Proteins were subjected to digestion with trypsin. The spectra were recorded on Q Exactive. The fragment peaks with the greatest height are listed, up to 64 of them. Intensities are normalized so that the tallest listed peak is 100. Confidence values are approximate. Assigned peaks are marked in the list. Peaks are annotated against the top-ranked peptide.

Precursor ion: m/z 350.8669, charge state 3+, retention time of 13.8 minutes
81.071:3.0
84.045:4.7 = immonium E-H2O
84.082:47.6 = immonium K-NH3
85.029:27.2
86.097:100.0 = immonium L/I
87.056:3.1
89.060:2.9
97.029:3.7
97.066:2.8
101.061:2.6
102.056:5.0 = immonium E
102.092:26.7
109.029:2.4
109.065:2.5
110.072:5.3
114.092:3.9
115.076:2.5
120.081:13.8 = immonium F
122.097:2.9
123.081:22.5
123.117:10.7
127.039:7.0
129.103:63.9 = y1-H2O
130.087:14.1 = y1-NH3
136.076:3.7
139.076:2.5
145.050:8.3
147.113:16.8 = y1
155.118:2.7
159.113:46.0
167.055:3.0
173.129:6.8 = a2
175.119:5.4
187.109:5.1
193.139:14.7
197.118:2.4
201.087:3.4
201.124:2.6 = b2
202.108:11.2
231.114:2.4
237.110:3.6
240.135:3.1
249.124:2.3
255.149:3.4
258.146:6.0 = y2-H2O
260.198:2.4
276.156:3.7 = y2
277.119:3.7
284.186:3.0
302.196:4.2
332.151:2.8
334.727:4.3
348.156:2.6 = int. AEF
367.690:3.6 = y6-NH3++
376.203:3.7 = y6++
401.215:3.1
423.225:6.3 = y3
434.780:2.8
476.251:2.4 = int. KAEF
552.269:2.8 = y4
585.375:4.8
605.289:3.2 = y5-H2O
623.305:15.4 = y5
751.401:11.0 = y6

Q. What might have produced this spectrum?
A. LSVKAEFEK
Confidence: firm, 99%

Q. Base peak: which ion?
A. That's immonium L/I at m/z 86.097, in other words the immonium ion of leucine or isoleucine.

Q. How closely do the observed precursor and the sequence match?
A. The theoretical m/z is 350.8658, which gives an error of +3.0 ppm.

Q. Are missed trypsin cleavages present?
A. Missed cleavage count: 1; located after K4.